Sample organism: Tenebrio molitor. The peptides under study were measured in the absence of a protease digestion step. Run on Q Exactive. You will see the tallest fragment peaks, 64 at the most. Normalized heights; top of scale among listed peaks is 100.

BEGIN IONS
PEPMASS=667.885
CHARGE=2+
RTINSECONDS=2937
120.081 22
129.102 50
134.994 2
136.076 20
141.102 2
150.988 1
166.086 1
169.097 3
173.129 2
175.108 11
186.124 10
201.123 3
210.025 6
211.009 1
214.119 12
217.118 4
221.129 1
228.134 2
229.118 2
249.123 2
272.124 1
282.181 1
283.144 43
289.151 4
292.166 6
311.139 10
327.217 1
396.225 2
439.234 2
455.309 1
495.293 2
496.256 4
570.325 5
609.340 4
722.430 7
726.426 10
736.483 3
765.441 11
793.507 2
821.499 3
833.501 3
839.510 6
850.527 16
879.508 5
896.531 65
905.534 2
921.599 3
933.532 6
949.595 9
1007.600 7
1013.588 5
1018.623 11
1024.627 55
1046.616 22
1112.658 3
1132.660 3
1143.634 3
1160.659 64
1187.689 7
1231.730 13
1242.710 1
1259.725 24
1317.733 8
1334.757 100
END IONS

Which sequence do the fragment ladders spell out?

The precursor appears at m/z 667.885 with charge 2+; its neutral mass is 1333.755 Da.

Starting from water plus a proton (19.018), the y series reads from the C-terminus:
y? 175.108: +156.090 = possibly R, or G + V
y? 289.151: +114.043 = N
y? 570.325: +281.174 = a gap of unknown composition
y? 726.426: +156.101 = R
y? 839.510: +113.084 = L/I
y? 896.531: +57.021 = G
y? 1024.627: +128.096 = K
y? 1187.689: +163.062 = Y
Delta mass, final y ion to intact peptide (MH+): 147.07 = F

b ions in order from the N-terminus, measured from a proton (1.007):
b2 311.139: +310.132 = possibly F + Y
b3 439.234: +128.095 = K
b4 496.256: +57.022 = G
b5 609.340: +113.084 = L/I
b6 765.441: +156.101 = R
b8 933.532: +168.091 = possibly A + P
b9 1046.616: +113.084 = L/I
b10 1160.659: +114.043 = N
b11 1259.725: +99.066 = V
Step from the final b ion to the whole peptide (MH+ - H2O): 57.03 = G

Combined: FYKGLR<gap 168.091>LNVG. These steps give only the mass of each gap. Any L could be I.

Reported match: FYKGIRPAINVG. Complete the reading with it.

- PA: calculated 168.090, observed 168.091
The whole peptide comes to 1333.751 Da, against 1333.755 measured.

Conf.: 99%
Fragment ions:
ion	m/z
Imm-F	120.081
Imm-Y	136.076
int. PA-CO	141.102
int. PA	169.097
y2	175.108
int. KG	186.124
int. NV	214.119
int. IN	228.134
y3-NH3	272.124
int. PAI	282.181
a2	283.144
y3	289.151
int. YK	292.166
b2	311.139
int. GIR	327.217
int. PAIN	396.225
b3	439.234
int. KGIR	455.309
int. PAINV	495.293
b4	496.256
y6	570.325
b5	609.340
y7	726.426
b6	765.441
y8	839.510
y9-NH3	879.508
y9	896.531
a8	905.534
b8	933.532
y10-NH3	1007.600
a9	1018.623
y10	1024.627
b9	1046.616
a10	1132.660
b10-NH3	1143.634
b10	1160.659
y11	1187.689
a11	1231.730
b11-NH3	1242.710
b11	1259.725
prec	1334.757